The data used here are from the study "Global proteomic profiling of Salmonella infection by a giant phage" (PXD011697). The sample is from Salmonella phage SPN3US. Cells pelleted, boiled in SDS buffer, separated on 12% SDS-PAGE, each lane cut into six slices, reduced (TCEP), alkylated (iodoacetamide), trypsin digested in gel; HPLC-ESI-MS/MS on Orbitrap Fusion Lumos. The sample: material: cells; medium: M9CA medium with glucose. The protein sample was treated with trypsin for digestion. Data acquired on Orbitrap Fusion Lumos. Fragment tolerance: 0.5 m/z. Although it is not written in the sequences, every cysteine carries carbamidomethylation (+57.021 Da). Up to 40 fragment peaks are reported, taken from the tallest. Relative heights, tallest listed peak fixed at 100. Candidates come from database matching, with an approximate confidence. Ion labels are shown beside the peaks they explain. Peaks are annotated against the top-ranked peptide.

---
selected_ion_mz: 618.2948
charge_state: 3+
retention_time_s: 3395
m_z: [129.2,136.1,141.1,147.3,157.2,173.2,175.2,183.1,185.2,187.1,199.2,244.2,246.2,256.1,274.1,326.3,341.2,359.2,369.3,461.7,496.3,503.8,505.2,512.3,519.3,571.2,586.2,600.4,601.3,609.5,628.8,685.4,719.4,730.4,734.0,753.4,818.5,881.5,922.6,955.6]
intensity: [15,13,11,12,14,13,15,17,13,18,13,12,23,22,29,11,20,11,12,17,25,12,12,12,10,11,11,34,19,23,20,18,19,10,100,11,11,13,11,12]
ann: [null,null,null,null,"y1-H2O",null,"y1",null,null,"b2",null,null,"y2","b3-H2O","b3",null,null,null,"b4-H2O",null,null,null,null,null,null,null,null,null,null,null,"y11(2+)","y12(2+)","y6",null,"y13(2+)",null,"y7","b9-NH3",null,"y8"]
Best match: ADSLPLDAN(deam)HVNTEEAR
Conf.: 95%
Modified residues: deamidation on N9; Formula: C76H121N23O31; Theoretical neutral mass: 1851.8599 Da; Precursor error: +1.4 ppm; Backbone bonds with an ion: 10 of 16; Neutral mass: 1851.863 Da; Stretches of unproven order: A1-D2, D7-N9, N12-E15